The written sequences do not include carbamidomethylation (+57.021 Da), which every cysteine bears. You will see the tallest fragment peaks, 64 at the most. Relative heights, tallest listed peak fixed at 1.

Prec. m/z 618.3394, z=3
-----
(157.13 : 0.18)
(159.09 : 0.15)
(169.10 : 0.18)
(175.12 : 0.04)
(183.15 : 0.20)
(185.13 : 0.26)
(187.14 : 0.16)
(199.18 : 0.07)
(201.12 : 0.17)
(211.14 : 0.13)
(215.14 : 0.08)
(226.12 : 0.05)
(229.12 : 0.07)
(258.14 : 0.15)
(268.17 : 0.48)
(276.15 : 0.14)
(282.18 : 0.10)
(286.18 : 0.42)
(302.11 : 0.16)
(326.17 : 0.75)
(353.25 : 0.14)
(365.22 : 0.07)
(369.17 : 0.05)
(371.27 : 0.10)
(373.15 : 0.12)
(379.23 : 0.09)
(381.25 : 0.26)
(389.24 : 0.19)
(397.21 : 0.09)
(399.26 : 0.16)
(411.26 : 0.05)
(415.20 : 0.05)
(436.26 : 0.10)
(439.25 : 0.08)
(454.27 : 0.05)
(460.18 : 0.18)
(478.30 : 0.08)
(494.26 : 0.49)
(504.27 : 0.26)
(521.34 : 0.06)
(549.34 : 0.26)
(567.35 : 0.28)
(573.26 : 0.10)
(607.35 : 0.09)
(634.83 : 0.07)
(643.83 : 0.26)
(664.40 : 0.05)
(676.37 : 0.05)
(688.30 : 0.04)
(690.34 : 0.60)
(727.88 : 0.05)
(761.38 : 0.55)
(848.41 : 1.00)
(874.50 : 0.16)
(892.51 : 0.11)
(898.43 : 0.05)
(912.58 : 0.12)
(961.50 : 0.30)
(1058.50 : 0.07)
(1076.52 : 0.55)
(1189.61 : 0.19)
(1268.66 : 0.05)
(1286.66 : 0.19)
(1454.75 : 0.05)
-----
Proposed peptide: LATLPAPLDLSAWDIEK - 99%
Molecular formula: C86H137N19O26
Share of listed intensity explained: 90%
Backbone bonds with an ion: 13 of 16
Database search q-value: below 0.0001
Neutral mass: 1851.996 Da
Assignments: a2 at 157.13 | Imm-W at 159.09 | int(PA) at 169.10 | int(LP-CO) at 183.15 | b2 at 185.13 | int(TL-CO) at 187.14 | int(LS) at 201.12 | int(LP) at 211.14 | int(TL) at 215.14 | int(LD) at 229.12 | y2-H2O at 258.14 | b3-H2O at 268.17 | y2 at 276.15 | int(LPA) at 282.18 | b3 at 286.18 | int(WD) at 302.11 | int(PLD) at 326.17 | a4 at 371.27 | int(AWD) at 373.15 | int(LPAP) at 379.23 | b4-H2O at 381.25 | y3 at 389.24 | int(APLD) at 397.21 | b4 at 399.26 | int(WDI) at 415.20 | int(PLDL) at 439.25 | int(SAWD) at 460.18 | b5-H2O at 478.30 | int(PAPLD) at 494.26 | y4 at 504.27 | b6-H2O at 549.34 | b6 at 567.35 | int(PAPLDL) at 607.35 | y11-H2O++ at 634.83 | y11++ at 643.83 | b7 at 664.40 | y5 at 690.34 | y13++ at 727.88 | y6 at 761.38 | y7 at 848.41 | b9-H2O at 874.50 | b9 at 892.51 | y8 at 961.50 | y9 at 1076.52 | y10 at 1189.61 | y11 at 1286.66 | y13 at 1454.75

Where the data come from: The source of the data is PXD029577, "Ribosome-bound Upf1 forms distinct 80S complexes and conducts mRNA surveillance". Species sampled: Saccharomyces cerevisiae. Sample details: method: Orbitrap Fusion Lumos, C-terminal FLAG tag dataset. Enzyme used for proteolysis: trypsin.